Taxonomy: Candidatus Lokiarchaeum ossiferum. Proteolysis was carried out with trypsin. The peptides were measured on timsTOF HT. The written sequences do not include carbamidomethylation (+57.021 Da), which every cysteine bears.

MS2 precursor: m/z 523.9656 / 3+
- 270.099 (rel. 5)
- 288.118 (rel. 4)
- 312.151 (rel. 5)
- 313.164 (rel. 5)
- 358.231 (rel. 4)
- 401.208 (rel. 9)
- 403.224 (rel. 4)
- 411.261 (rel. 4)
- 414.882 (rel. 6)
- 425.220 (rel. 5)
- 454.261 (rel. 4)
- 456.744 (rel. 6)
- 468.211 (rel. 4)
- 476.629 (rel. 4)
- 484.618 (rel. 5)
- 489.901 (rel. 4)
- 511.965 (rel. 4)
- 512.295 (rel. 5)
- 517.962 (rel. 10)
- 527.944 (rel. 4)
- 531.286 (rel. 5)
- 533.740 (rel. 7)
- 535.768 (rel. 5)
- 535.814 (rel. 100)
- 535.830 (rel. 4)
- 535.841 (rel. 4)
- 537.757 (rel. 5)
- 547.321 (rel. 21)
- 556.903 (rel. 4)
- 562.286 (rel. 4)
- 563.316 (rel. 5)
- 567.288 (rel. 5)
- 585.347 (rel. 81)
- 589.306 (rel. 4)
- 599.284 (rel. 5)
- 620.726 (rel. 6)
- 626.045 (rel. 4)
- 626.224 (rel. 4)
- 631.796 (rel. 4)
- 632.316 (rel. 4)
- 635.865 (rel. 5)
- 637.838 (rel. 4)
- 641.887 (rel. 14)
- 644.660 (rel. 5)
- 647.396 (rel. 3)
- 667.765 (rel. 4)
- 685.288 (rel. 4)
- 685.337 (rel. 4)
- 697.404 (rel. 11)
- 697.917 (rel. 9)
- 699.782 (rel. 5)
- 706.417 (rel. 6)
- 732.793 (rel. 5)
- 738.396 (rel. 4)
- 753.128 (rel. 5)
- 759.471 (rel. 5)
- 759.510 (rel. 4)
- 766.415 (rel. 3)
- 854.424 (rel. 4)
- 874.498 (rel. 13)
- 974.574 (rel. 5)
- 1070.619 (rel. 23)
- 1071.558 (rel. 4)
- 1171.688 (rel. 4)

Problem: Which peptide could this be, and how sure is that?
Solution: GTEIVPVDLVQGSKK
Estimated probability: 99%

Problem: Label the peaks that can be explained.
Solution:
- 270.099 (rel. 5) [n/a]
- 288.118 (rel. 4) [b3]
- 312.151 (rel. 5) [n/a]
- 313.164 (rel. 5) [n/a]
- 358.231 (rel. 4) [n/a]
- 401.208 (rel. 9) [b4]
- 403.224 (rel. 4) [n/a]
- 411.261 (rel. 4) [n/a]
- 414.882 (rel. 6) [n/a]
- 425.220 (rel. 5) [n/a]
- 454.261 (rel. 4) [n/a]
- 456.744 (rel. 6) [n/a]
- 468.211 (rel. 4) [n/a]
- 476.629 (rel. 4) [n/a]
- 484.618 (rel. 5) [n/a]
- 489.901 (rel. 4) [n/a]
- 511.965 (rel. 4) [n/a]
- 512.295 (rel. 5) [n/a]
- 517.962 (rel. 10) [p-H2O+++]
- 527.944 (rel. 4) [n/a]
- 531.286 (rel. 5) [n/a]
- 533.740 (rel. 7) [n/a]
- 535.768 (rel. 5) [n/a]
- 535.814 (rel. 100) [y10++]
- 535.830 (rel. 4) [n/a]
- 535.841 (rel. 4) [n/a]
- 537.757 (rel. 5) [n/a]
- 547.321 (rel. 21) [y5]
- 556.903 (rel. 4) [n/a]
- 562.286 (rel. 4) [n/a]
- 563.316 (rel. 5) [n/a]
- 567.288 (rel. 5) [n/a]
- 585.347 (rel. 81) [y11++]
- 589.306 (rel. 4) [n/a]
- 599.284 (rel. 5) [n/a]
- 620.726 (rel. 6) [n/a]
- 626.045 (rel. 4) [n/a]
- 626.224 (rel. 4) [n/a]
- 631.796 (rel. 4) [n/a]
- 632.316 (rel. 4) [n/a]
- 635.865 (rel. 5) [n/a]
- 637.838 (rel. 4) [n/a]
- 641.887 (rel. 14) [y12++]
- 644.660 (rel. 5) [n/a]
- 647.396 (rel. 3) [n/a]
- 667.765 (rel. 4) [n/a]
- 685.288 (rel. 4) [n/a]
- 685.337 (rel. 4) [n/a]
- 697.404 (rel. 11) [y13-H2O++]
- 697.917 (rel. 9) [n/a]
- 699.782 (rel. 5) [n/a]
- 706.417 (rel. 6) [y13++]
- 732.793 (rel. 5) [n/a]
- 738.396 (rel. 4) [n/a]
- 753.128 (rel. 5) [n/a]
- 759.471 (rel. 5) [y7]
- 759.510 (rel. 4) [n/a]
- 766.415 (rel. 3) [n/a]
- 854.424 (rel. 4) [n/a]
- 874.498 (rel. 13) [y8]
- 974.574 (rel. 5) [n/a]
- 1070.619 (rel. 23) [y10]
- 1071.558 (rel. 4) [n/a]
- 1171.688 (rel. 4) [n/a]

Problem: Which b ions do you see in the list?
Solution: b3 and b4.

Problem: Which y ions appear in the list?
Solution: y5, y7, y8, y10, y11, y12 and y13.

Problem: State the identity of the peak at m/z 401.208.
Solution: m/z 401.208 is assigned as b4, that is, the first 4 residues (GTEI), charge 1+.